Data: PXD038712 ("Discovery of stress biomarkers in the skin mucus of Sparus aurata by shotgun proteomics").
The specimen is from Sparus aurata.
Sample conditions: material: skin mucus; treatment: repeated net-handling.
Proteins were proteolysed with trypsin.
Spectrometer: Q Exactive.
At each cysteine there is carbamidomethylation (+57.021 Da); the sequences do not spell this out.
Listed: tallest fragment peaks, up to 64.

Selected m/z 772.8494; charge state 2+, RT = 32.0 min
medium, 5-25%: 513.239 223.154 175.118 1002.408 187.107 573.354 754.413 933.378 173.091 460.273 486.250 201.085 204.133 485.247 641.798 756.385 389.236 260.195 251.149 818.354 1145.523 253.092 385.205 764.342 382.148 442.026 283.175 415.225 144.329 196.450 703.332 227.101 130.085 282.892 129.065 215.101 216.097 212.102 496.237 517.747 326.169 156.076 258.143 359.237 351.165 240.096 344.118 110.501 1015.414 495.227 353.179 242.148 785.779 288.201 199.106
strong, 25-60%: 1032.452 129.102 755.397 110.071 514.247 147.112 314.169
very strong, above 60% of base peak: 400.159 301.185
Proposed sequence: FDHIVDDSSNNPGK (prob. 99%)
PTMs: none
Chemical formula: C65H97N19O25
Mass error: -3.9 ppm
Matched intensity: 55%
Bonds covered: 10 of 13
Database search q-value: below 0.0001
Protein match: Hexokinase-2 (hk2, A0A671Y8X4)
Location: 727-740
Organism: Sparus aurata
Precursor neutral mass: 1543.684 Da
Residues whose order the peaks leave open: F1-D2, S8-N10
Fragment ions: 400.159 is b3, 301.185 is y3, 1032.452 is y10, 129.102 is y1-H2O, 110.071 is Imm-H, 147.112 is y1, 513.239 is b4, 223.154 is internal-HI-CO, 187.107 is y2-NH3, 933.378 is y9, 204.133 is y2, 485.247 is a4, 641.798 is y12++, 251.149 is internal-HI, 818.354 is y8, 1145.523 is y11, 253.092 is internal-DH, 764.342 is p-NH3++, 382.148 is b3-H2O, 283.175 is y3-H2O, 415.225 is y4, 703.332 is y7, 130.085 is y1-NH3, 215.101 is internal-VD, 212.102 is internal-NP, 1015.414 is y10-NH3, 495.227 is b4-H2O